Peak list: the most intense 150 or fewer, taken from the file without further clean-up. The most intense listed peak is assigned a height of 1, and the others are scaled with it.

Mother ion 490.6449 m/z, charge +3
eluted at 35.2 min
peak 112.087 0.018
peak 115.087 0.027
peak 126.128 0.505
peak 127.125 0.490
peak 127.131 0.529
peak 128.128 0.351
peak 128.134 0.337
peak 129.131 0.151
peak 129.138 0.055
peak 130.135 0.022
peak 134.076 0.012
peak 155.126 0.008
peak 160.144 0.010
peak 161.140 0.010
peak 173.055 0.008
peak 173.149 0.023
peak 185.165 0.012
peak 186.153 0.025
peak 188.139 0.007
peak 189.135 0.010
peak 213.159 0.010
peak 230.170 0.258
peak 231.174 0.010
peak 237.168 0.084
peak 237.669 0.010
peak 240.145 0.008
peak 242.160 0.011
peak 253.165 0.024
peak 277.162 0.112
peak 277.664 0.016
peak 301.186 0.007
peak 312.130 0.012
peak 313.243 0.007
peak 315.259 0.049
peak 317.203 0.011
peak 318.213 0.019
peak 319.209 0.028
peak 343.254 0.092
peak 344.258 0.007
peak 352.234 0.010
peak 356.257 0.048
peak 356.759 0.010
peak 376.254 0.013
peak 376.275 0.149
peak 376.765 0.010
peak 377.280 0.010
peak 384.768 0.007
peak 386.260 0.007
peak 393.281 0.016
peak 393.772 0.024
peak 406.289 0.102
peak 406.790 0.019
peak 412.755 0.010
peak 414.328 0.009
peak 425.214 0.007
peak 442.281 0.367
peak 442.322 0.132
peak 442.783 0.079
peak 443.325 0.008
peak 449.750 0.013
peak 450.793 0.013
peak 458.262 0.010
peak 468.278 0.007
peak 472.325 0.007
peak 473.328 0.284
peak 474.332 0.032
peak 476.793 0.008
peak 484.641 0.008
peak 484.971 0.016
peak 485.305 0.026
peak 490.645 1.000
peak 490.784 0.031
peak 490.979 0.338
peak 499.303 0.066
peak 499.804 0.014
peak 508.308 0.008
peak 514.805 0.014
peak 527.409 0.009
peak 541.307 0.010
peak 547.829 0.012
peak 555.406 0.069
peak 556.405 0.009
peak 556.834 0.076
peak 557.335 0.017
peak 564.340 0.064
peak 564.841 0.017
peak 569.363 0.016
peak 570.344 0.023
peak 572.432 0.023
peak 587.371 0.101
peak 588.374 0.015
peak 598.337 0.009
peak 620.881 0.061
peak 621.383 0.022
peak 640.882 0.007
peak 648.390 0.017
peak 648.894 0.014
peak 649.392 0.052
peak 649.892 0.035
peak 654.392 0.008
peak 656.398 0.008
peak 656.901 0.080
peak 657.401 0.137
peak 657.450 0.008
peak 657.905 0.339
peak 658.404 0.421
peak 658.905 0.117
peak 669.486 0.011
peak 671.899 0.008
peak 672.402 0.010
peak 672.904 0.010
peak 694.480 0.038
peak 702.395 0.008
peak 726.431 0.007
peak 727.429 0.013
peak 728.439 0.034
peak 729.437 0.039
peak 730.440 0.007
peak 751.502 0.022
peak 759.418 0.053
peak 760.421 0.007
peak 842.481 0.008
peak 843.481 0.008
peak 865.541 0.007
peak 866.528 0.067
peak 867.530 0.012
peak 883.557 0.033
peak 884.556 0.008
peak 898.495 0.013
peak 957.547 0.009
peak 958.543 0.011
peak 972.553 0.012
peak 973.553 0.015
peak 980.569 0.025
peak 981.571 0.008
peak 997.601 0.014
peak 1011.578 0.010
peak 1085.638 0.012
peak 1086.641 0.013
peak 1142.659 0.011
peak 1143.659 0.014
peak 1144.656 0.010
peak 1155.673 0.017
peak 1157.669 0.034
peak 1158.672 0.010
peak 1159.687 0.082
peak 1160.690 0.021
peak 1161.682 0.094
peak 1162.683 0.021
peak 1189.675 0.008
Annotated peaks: 112.087 -> immonium R-NH3; 126.128 -> reporter ion; 127.125 -> reporter ion; 127.131 -> reporter ion; 128.128 -> reporter ion; 128.134 -> reporter ion; 129.131 -> reporter ion; 129.138 -> reporter ion; 130.135 -> reporter ion; 173.055 -> int. GD; 185.165 -> int. VL-CO; 213.159 -> int. VL; 230.170 -> intact tag; 231.174 -> intact tag M+1; 237.168 -> y2^2; 237.669 -> y2^2 M+1; 315.259 -> a1; 343.254 -> b1; 344.258 -> b1 M+1; 356.257 -> b4^2; 356.759 -> b4^2 M+1; 376.254 -> b5-NH3^2; 376.275 -> y1; 377.280 -> y1 M+1; 384.768 -> b5^2; 414.328 -> a2; 442.281 -> b6^2; 442.322 -> b2; 442.783 -> b6^2 M+1; 443.325 -> b2 M+1; 449.750 -> y6-NH3^2; 458.262 -> y6^2; 473.328 -> y2; 474.332 -> y2 M+1; 484.641 -> precursor-H2O^3; 484.971 -> precursor-NH3^3; 485.305 -> precursor-NH3^3 M+1; 490.645 -> precursor^3; 490.979 -> precursor^3 M+1; 499.303 -> b7^2; 499.804 -> b7^2 M+1; 514.805 -> y7^2; 527.409 -> a3; 547.829 -> b8^2; 555.406 -> b3; 556.405 -> b3 M+1; 564.340 -> y8^2; 564.841 -> y8^2 M+1; 569.363 -> y3-H2O; 570.344 -> y3-NH3; 587.371 -> y3; 588.374 -> y3 M+1; 694.480 -> b4-NH3; 702.395 -> y4; 751.502 -> b5-NH3; 759.418 -> y5; 760.421 -> y5 M+1; 865.541 -> b6-H2O; 866.528 -> b6-NH3; 867.530 -> b6-NH3 M+1; 883.557 -> b6; 884.556 -> b6 M+1; 898.495 -> y6-NH3; 980.569 -> b7-NH3; 981.571 -> b7-NH3 M+1; 997.601 -> b7; 1011.578 -> y7-NH3
Match: [+229.1629]-IVLRGDNPK[+229.1629], 99%
Mods: a TMT 6/10/11-plex tag on the N-terminus and a TMT 6/10/11-plex tag on K9; Molecular formula: C60[13C]8H118N16[15N]2O17; Intensity explained: 70%; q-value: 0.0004; Order not fixed by the main ion series: none

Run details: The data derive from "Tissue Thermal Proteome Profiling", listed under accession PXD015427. Biological source: Rattus norvegicus. The digesting enzyme was trypsin. Tandem mass spectra were obtained on Q Exactive by means of HCD fragmentation.